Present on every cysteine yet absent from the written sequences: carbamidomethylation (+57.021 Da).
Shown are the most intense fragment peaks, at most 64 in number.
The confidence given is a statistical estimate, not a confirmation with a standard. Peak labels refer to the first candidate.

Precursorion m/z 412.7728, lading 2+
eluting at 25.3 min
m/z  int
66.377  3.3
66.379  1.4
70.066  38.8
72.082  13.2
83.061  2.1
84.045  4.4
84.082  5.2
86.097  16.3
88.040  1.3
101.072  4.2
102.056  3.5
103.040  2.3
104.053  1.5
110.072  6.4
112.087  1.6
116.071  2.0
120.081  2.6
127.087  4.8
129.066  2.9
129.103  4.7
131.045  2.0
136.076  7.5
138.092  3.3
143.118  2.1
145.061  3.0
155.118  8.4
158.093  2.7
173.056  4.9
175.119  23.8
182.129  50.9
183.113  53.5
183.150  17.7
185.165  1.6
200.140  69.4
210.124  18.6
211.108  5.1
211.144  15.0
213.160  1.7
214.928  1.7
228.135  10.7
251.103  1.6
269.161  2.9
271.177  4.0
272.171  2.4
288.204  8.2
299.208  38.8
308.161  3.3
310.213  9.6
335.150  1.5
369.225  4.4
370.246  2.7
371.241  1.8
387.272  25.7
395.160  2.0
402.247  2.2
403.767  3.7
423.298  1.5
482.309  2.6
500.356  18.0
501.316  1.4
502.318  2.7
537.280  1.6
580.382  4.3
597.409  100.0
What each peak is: y1 175.119, y2 288.204, y3 387.272, y4 500.356, y5 597.409, y5++ 299.208, b2 228.135, y1-NH3 158.093, y2-NH3 271.177, y3-NH3 370.246, y5-NH3 580.382, b2-H2O 210.124, b2-NH3 211.108, b3-NH3 308.161, a1 101.072, a2 200.140, precursor-H2O++ 403.767, int(PL-CO) 183.150, int(LV-CO) 185.165, int(PL) 211.144, int(LV) 213.160, int(VPL) 310.213, int(PLVI) 423.298, Imm-P 70.066, Imm-V 72.082, Imm-Q-NH3 84.045, Imm-L/I 86.097, Imm-R-NH3 112.087
Candidates, best first:
- QVPLVIR	99%
Modified residues: none | Chemical formula: C38H69N11O9 | Theoretical neutral mass: 823.5280 Da | Precursor mass error: +3.7 ppm | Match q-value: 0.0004 | Protein: Plastocyanin-like domain-containing protein (NITINOP_0723, A0A0S4KVS0) | Species: Candidatus Nitrospira | Measured neutral mass: 823.531 Da | Order taken from the database: Q1-V2

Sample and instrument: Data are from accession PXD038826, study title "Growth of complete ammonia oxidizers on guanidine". The material is from Candidatus Nitrospira inopinata. Proteins were cut into peptides with trypsin. Instrument and fragmentation method: Q Exactive HF, HCD.